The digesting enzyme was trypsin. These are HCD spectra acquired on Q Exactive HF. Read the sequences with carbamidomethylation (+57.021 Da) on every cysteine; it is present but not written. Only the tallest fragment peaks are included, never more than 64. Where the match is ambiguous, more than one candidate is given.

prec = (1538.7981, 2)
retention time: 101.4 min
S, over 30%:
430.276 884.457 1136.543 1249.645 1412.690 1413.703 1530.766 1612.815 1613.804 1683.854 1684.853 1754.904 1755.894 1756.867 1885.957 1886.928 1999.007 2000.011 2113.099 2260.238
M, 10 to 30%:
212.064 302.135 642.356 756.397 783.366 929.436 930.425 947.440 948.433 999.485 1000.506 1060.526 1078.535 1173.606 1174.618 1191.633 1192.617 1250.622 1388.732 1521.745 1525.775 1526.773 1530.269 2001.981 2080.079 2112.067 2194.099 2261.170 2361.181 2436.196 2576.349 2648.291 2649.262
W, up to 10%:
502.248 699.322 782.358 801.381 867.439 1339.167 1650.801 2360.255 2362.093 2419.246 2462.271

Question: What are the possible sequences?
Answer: SVDVTNTTFLLMAASIYLHDQNPDAALR - strong

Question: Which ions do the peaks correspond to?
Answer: 302.135: b(3); 430.276: y(4); 502.248: b(5); 642.356: y(6); 699.322: b(7)-18; 756.397: y(7); 867.439: y(8)-17; 884.457: y(8); 947.440: b(9)-18; 948.433: b(9)-17; 999.485: y(9); 1060.526: b(10)-18; 1078.535: b(10); 1136.543: y(10); 1173.606: b(11)-18; 1174.618: b(11)-17; 1191.633: b(11); 1249.645: y(11); 1412.690: y(12); 1413.703: y(12) 13C; 1525.775: y(13); 1526.773: y(13) 13C; 1530.269: precursor-17^2; 1530.766: precursor-17^2 13C; 1612.815: y(14); 1683.854: y(15); 1684.853: y(15) 13C; 1754.904: y(16); 1755.894: y(16) 13C; 1885.957: y(17); 1999.007: y(18); 2000.011: y(18) 13C; 2112.067: y(19)

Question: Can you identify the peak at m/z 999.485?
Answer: m/z 999.485 is due to y(9), that is, the last 9 residues (DQNPDAALR), charge 1+.